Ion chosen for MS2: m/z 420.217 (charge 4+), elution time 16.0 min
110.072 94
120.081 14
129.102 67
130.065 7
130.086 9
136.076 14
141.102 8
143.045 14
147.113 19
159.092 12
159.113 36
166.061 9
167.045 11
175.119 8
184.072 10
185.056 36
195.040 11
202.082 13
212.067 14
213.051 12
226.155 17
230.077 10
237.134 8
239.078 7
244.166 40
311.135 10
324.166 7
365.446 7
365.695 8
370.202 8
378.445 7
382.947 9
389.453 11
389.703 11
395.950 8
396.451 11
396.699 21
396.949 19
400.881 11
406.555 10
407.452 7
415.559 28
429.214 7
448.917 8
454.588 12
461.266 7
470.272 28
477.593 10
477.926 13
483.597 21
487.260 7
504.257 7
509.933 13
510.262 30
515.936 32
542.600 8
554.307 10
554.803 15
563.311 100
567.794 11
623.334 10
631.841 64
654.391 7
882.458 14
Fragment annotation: 147.113 [y_1], 244.166 [y_2], 654.391 [y_5], 470.272 [y_7²⁺], 563.311 [y_8²⁺], 631.841 [y_9²⁺], 454.588 [y_10³⁺], 483.597 [y_11³⁺], 230.077 [b_2], 129.102 [y_1-H2O], 130.086 [y_1-NH3], 226.155 [y_2-H2O], 461.266 [y_7-H2O²⁺], 554.307 [y_8-H2O²⁺], 554.803 [y_8-NH3²⁺], 623.334 [y_9-NH3²⁺], 212.067 [b_2-H2O], 213.051 [b_2-NH3], 202.082 [a_2], 237.134 [int(VH)], 324.166 [int(SVH)], 110.072 [imm(H)], 159.092 [imm(W)]
Top candidate: DNSVHWERPQK(+57.02)PK
Reliability: 0.70
Neutral mass: 1676.839 Da

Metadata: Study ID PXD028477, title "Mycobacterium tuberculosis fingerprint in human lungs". The study covers Homo sapiens and Mycobacterium tuberculosis H37Rv. Conditions of this sample: material: exhaled breath condensate; extract: total protein, trypsin digest. The protein sample was treated with trypsin for digestion. Recorded on Q Exactive HF-X.